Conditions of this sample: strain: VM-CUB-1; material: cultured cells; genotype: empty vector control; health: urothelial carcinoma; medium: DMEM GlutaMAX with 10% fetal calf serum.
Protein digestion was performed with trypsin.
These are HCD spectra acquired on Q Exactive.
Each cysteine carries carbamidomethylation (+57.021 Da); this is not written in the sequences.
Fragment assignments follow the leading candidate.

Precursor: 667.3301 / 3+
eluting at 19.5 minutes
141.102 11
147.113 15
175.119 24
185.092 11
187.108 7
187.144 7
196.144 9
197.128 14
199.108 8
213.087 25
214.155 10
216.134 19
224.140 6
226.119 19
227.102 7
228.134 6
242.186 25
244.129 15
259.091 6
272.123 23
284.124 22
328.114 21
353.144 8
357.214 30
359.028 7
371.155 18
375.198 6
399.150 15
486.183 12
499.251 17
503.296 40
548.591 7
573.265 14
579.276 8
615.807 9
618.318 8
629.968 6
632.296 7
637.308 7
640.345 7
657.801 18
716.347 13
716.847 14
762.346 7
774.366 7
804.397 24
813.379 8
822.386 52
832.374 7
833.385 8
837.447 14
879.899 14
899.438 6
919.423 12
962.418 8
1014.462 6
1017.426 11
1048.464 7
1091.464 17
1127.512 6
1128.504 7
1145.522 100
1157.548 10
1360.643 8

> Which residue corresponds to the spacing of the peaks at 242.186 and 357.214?
Here the gap is 115.028, a match for aspartate (D) with its residue mass of 115.027.

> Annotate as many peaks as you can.
147.113 → y1
185.092 → int DP-CO
199.108 → int PE-CO
213.087 → int DP
216.134 → int SK
227.102 → int PE
242.186 → b2
244.129 → int KD
284.124 → int PDA
328.114 → int DPD
357.214 → b3
371.155 → int PDAS
399.150 → int DPDA
499.251 → int PDASK
503.296 → y4
548.591 → y14³⁺
573.265 → y9²⁺
618.318 → y5
637.308 → y10²⁺
716.347 → y12²⁺
716.847 → y12²⁺+i
804.397 → y6
813.379 → y14-H2O²⁺
822.386 → y14²⁺
837.447 → b8-H2O
879.899 → y15²⁺
919.423 → y7
1048.464 → y8
1127.512 → y9-H2O
1128.504 → y9-NH3
1145.522 → y9
1360.643 → y11

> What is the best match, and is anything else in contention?
IKDPDASKPEDWDERAK
Conf.: 99%
Competing matches: none